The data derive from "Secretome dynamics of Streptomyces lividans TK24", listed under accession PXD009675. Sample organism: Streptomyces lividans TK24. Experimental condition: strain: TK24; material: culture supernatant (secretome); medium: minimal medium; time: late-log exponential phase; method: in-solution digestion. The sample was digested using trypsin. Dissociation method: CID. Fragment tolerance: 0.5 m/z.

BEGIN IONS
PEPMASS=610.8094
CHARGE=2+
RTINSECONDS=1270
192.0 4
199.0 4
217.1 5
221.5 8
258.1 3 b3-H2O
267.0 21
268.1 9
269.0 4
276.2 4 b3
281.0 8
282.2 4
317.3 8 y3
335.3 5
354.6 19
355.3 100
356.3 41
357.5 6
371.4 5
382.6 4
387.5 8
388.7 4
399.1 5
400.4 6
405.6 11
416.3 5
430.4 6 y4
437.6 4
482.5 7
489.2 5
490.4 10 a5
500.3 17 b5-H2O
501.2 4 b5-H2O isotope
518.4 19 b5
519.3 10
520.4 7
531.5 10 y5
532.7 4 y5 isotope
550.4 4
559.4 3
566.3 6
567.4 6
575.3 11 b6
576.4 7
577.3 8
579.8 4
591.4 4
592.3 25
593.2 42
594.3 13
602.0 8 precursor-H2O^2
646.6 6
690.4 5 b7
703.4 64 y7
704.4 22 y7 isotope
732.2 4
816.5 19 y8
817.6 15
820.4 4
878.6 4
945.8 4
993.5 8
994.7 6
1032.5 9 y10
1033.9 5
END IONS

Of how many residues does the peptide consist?
Length: 12 residues.

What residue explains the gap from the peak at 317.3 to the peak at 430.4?
Spacing 113.1 -> leucine or isoleucine (L/I), residue mass 113.1.

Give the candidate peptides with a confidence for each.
{"STSEIGDTLAAR": "99%"}

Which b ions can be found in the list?
b3, b5, b6 and b7.

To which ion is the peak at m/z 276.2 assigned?
At m/z 276.2 the ion is b3, which denotes the first 3 residues (STS), charge 1+.

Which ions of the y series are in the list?
y3, y4, y5, y7, y8 and y10.

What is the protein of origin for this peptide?
3-isopropylmalate dehydrogenase (leuB, A0ABN4DPD0), residues 333 to 344.